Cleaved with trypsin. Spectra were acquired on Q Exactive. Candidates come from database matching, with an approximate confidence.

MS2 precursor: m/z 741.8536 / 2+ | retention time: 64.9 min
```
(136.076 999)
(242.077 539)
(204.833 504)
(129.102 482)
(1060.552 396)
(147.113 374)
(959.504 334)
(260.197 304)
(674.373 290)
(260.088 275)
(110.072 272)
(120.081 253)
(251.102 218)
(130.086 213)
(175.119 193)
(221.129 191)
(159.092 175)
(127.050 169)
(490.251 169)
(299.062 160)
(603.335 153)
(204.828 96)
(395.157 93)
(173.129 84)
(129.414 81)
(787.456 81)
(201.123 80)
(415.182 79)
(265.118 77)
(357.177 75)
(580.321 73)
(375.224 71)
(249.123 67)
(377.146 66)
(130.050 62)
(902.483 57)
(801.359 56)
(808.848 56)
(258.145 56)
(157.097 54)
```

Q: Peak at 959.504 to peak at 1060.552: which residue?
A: Taking the difference yields 101.048, in agreement with threonine (T), residue mass 101.048.

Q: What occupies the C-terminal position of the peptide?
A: Lysine [K].

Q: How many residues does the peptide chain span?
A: The peptide is 14 residues long.

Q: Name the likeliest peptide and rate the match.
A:
* GSDYTGDIAIDDIK, probability 99%

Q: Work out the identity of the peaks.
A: 127.050 b2-H2O, 129.102 y1-H2O, 130.086 y1-NH3, 136.076 imm. Y, 147.113 y1, 242.077 b3-H2O, 260.088 b3, 260.197 y2, 265.118 internal-YT, 357.177 internal-GDIA, 375.224 y3, 415.182 internal-AIDD, 490.251 y4, 603.335 y5, 674.373 y6, 787.456 y7, 902.483 y8, 959.504 y9, 1060.552 y10

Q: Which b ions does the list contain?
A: b3.